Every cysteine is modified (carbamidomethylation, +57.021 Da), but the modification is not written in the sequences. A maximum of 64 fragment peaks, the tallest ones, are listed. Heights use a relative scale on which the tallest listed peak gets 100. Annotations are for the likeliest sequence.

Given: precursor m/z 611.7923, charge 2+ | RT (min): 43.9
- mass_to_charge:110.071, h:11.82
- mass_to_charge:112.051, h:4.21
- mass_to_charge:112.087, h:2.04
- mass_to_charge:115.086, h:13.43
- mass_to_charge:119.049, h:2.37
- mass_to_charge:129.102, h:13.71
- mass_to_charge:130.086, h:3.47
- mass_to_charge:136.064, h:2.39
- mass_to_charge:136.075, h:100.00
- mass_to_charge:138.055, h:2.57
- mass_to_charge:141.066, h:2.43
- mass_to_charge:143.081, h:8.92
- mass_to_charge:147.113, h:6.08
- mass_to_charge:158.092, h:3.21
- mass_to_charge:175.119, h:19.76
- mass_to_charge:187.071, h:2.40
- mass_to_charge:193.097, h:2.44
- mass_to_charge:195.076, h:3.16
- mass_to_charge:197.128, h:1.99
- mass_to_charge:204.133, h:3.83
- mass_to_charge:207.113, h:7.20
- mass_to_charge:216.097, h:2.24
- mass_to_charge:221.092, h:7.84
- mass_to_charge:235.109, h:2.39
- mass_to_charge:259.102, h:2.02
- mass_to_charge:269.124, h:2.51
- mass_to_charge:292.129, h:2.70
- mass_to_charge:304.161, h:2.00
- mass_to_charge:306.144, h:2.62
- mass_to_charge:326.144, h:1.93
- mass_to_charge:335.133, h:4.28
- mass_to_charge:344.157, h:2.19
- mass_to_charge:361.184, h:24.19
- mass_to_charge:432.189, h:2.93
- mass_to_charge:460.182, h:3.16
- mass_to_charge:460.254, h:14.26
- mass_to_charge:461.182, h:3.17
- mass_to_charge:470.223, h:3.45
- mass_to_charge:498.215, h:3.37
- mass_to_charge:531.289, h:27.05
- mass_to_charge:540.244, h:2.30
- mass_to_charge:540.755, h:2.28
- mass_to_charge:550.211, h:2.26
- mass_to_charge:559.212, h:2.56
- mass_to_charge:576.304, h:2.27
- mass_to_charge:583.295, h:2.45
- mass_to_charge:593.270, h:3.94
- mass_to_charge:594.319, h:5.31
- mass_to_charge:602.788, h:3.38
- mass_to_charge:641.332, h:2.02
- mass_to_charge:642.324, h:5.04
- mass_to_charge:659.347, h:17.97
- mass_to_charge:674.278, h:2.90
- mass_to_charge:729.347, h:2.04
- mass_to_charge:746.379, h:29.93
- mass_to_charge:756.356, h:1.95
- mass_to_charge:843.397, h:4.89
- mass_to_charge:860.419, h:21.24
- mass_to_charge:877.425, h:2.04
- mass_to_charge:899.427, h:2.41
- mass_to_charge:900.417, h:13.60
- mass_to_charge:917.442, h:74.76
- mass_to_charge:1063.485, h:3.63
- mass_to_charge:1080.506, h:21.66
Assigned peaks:
imm(R-NH3) 112.087
a2 115.086
imm(Y) 136.075
b2 143.081
y1-NH3 158.092
y1 175.119
int. GE 187.071
int. YG-CO 193.097
int. AY-CO 207.113
int. SQ 216.097
int. YG 221.092
int. AY 235.109
int. GNS 259.102
int. AYG 292.129
y2 304.161
b3 306.144
int. YGN 335.133
y3-NH3 344.157
y3 361.184
b5-NH3 460.182
y4 460.254
y5 531.289
y10(2+) 540.755
prec-H2O(2+) 602.788
y6-H2O 641.332
y6-NH3 642.324
y6 659.347
y7-NH3 729.347
y7 746.379
y8-NH3 843.397
y8 860.419
y9-H2O 899.427
y9-NH3 900.417
y9 917.442
y10-NH3 1063.485
y10 1080.506
Likeliest peptide: AAYGNSQAVGER (99%)
Modifications: none | Theoretical neutral mass: 1221.5738 Da | Precursor mass error: -3.1 ppm | Bond coverage: 10 of 11 | From protein: Probable JmjC domain-containing histone demethylation protein 2C (Jmjd1c, Q69ZK6) | Protein positions: 479-490 | Neutral mass: 1221.570 Da | Residues whose order the peaks leave open: none

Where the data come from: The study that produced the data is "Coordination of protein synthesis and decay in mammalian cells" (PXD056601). Sample organism: Mus musculus. enzyme=trypsin. Acquisition details: instrument Orbitrap Exploris 480, fragmentation HCD.